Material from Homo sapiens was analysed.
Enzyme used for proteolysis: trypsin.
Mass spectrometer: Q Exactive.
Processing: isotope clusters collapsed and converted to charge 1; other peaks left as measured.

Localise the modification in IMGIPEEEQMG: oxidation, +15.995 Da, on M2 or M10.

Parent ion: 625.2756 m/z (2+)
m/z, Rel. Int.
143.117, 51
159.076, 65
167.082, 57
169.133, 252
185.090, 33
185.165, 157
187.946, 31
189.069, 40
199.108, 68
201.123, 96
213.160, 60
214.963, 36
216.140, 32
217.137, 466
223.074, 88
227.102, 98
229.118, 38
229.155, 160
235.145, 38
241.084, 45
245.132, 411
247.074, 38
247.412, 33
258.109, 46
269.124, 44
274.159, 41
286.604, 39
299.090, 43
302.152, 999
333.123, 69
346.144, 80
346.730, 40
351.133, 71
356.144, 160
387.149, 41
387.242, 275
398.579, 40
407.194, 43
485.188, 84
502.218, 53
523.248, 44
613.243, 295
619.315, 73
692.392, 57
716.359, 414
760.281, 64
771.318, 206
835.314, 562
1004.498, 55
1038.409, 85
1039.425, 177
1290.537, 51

ion(s): b2 at 245.132, b3 at 302.152 and y7 at 835.314 | fits: M10 | does not fit: M2. The residue carrying it is M10: IMGIPEEEQM[+15.9949]G.

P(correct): 0.99
Matched peaks:
b3: 302.15
y7: 835.31
a2: 217.14
b2: 245.13
internal PEEEQ: 613.24
y7-64: 771.32
internal PEE: 356.14
y2: 223.07
internal PEEE: 485.19
y3: 351.13
y3-18: 333.12
y2-64: 159.08
internal PEEEQM[+15.9949]: 760.28
internal EEQ: 387.15
a3: 274.16